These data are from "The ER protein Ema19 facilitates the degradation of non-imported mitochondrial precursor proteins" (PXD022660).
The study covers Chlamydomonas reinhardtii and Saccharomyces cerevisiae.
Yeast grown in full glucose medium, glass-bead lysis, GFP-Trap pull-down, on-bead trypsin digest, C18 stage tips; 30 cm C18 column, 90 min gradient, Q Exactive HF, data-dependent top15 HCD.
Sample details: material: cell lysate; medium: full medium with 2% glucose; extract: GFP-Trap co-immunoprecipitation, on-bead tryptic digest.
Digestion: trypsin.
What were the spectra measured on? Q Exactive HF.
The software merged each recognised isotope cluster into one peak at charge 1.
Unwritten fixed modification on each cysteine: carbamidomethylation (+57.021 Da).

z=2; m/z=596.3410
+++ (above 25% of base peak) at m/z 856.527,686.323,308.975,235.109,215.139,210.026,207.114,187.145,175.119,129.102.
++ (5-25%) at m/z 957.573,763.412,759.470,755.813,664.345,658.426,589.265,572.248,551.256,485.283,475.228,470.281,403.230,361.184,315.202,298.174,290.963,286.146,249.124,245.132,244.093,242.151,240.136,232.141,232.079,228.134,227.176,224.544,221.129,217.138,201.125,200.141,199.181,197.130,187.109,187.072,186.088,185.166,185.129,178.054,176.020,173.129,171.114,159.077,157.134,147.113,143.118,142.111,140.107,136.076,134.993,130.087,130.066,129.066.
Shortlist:
* SFTPTTVIGIR	0.99
Mods: none | Elemental formula: C54H90N14O16 | Theoretical neutral mass: 1190.6659 Da | Precursor mass error: +1.3 ppm | Bond coverage: 5 of 10 | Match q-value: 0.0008 | Source protein: 26S proteasome regulatory subunit RPN2 (RPN2, P32565) | Position in protein: 752-762 | Neutral mass: 1190.667 Da | Peptide ends: one end was not made by the enzyme | Stretches of unproven order: S1-F2, T6-I10
Peak labels: 175.12 = y1, 207.11 = a2, 235.11 = b2, 470.28 = y9-H2O++, 658.43 = y6, 759.47 = y7, 856.53 = y8, 957.57 = y9